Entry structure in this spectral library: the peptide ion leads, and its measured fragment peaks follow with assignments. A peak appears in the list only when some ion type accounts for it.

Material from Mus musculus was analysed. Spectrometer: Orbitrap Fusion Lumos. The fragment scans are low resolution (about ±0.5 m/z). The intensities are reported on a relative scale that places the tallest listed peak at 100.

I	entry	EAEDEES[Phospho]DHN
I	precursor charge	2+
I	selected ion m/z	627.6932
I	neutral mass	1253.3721
#peak_mz	I [%]	label
173.06	100	a2
183.06	72	b2-H2O
201.12	37	b2
253.08	12	y2-NH3
270.08	53	y2
312.09	24	b3-H2O
385.11	11	y3
427.17	11	b4-H2O
454.13	37	y4-H3PO4
455.17	10	y4-H3PO4 M+1
534.10	11	y4-H2O
552.16	16	y4
583.21	45	y5-H3PO4
584.17	9	y5-H3PO4 M+1
712.26	23	y6-H3PO4
810.23	20	y6
827.22	51	y7-H3PO4
828.23	17	y7-H3PO4 M+1
956.26	20	y8-H3PO4
957.23	9	y8-H3PO4 M+1
//
Confidence: near certain